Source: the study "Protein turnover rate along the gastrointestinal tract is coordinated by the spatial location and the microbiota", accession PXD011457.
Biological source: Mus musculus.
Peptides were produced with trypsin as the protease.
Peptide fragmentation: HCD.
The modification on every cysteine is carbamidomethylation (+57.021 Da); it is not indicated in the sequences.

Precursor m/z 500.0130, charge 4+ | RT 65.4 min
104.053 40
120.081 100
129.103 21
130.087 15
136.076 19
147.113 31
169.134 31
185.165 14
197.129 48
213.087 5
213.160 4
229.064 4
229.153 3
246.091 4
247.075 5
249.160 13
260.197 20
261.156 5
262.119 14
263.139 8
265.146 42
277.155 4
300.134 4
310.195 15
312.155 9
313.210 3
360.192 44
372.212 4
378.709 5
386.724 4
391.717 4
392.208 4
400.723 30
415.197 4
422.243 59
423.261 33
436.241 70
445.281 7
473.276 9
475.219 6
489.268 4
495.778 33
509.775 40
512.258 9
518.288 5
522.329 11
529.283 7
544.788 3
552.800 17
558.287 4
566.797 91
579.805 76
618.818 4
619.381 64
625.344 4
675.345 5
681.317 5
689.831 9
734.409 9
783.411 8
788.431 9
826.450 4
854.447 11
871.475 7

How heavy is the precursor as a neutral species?
It is 1996.023 Da, since (m/z − 1.00728) × 4 gives that value.

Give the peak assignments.
120.081 [F immonium], 566.797 [b10^2], 436.241 [b8^2], 619.381 [y5], 197.129 [int(PV)], 360.192 [int(PVY)], 265.146 [b4^2], 509.775 [b9^2], 104.053 [M immonium], 423.261 [y3], 147.113 [y1], 169.134 [int(PV-CO)], 400.723 [b7^2], 129.103 [y1-H2O], 260.197 [y2], 136.076 [Y immonium], 130.087 [y1-NH3], 310.195 [y5^2], 262.119 [int(FN)], 249.160 [int(YL-CO)], 522.329 [y4], 854.447 [b8-NH3], 473.276 [int(PVYL)], 734.409 [y6], 689.831 [b12^2], 312.155 [int(DPV)], 512.258 [b4-NH3], 783.411 [b7-NH3], 263.139 [int(VY)], 871.475 [b8], 529.283 [b4], 475.219 [int(DPVY)], 247.075 [int(MD)], 681.317 [b12-NH3^2], 213.087 [int(DP)], 246.091 [int(NM)], 625.344 [b5-NH3], 277.155 [int(YL)], 558.287 [b10-NH3^2], 392.208 [b7-NH3^2], 372.212 [b6^2], 391.717 [b7-H2O^2], 313.210 [b2]

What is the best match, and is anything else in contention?
  RRTDLTGAFNMDPVYLK	99%

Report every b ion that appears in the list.
b2, b4, b6, b7, b8, b9, b10 and b12.